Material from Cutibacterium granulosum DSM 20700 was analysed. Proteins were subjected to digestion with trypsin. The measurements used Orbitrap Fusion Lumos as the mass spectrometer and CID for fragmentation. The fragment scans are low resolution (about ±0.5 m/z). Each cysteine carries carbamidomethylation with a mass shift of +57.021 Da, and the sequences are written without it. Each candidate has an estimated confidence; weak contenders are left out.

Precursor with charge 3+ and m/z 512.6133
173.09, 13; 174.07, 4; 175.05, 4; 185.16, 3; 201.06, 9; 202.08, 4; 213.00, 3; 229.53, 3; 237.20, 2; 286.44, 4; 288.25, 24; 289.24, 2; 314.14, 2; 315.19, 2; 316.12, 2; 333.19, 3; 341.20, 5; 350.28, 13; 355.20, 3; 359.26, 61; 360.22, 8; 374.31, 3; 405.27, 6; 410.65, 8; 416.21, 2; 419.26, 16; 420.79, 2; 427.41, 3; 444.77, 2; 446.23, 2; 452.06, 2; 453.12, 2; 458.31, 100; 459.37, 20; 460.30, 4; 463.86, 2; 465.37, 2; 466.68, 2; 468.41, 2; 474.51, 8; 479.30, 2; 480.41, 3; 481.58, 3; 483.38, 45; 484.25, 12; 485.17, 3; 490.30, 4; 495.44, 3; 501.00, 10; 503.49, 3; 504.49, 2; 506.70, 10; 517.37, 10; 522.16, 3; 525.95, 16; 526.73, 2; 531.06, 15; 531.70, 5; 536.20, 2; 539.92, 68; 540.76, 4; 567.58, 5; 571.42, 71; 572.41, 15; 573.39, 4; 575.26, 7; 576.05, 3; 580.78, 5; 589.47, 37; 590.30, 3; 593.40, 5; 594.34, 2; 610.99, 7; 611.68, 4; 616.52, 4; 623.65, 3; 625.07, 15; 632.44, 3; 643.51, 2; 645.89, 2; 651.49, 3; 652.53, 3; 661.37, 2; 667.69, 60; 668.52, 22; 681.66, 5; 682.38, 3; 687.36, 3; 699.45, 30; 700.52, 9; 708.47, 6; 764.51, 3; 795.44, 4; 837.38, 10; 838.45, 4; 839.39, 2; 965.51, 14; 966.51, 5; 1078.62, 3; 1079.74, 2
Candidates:
1. VHELNDEQLVALR, probability 0.99
PTMs: none
Formula: C66H110N20O22
Calculated mass: 1534.8104 Da
Explained intensity: 63%
Cleavages seen: 9 of 12
Ion assignments:
mz,ion
288.25,y2
359.26,y3
458.31,y4
571.42,y5
699.45,y6
350.28,y6 2+
237.20,b2
479.30,b4
593.40,b5
708.47,b6
837.38,b7
419.26,b7 2+
965.51,b8
483.38,b8 2+
1078.62,b9
539.92,b9 2+
589.47,b10 2+
625.07,b11 2+
531.06,b9-H2O 2+
410.65,b7-NH3 2+ or b7-H2O 2+
506.70,p-H2O 3+
360.22,y3 M+1
459.37,y4 M+1
572.41,y5 M+1
594.34,b5 M+1
700.52,y6 M+1
838.45,b7 M+1
966.51,b8 M+1